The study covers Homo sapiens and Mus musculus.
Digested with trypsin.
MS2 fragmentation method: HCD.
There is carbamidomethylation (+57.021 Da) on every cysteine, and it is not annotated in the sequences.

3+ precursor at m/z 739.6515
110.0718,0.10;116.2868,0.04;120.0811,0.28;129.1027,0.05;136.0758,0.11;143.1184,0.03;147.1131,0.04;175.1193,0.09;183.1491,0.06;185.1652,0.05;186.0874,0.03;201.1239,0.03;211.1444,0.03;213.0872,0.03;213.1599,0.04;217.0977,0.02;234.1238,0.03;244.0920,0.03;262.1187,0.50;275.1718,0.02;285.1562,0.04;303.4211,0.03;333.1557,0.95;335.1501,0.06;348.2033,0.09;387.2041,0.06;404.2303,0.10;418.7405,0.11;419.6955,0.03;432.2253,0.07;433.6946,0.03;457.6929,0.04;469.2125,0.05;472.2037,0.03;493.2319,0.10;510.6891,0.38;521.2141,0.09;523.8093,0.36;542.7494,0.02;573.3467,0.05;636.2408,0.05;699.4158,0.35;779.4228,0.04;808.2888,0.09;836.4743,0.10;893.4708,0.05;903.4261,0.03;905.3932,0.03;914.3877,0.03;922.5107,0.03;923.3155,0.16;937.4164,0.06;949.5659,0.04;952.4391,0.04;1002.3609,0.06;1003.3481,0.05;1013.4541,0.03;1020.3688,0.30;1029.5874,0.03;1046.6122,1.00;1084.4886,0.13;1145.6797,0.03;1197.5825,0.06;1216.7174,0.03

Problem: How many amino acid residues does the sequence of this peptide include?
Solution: 20 amino acid residues.

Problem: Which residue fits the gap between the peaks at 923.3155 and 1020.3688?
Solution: Taking the difference yields 97.0533, in agreement with proline (P), residue mass 97.0528.

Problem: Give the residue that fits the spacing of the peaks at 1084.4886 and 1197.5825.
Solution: Peak-to-peak difference 113.0939; matches leucine or isoleucine (L/I), residue mass 113.0841.

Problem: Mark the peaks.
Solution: {"175.12": "y1", "335.15": "y2", "521.21": "y4", "636.24": "y5", "808.29": "y7", "923.32": "y8", "1020.37": "y9", "510.69": "y9²⁺", "914.39": "b8", "457.69": "b8²⁺", "1013.45": "b9", "1084.49": "b10", "542.75": "b10²⁺", "1197.58": "b11", "1002.36": "y9-H2O", "1003.35": "y9-NH3", "110.07": "Imm-H", "120.08": "Imm-F"}

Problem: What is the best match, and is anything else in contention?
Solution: FPSLHGDCVALPN(deam)GDDGECR
Confidence: high

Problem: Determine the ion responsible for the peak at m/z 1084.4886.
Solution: Identity of m/z 1084.4886: b10 - the first 10 residues (FPSLHGDCVA), charge 1+.

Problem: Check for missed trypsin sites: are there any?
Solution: None were missed.

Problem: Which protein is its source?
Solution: Kininogen-1 (Kng1, O08677, Mus musculus), residues 210 to 229.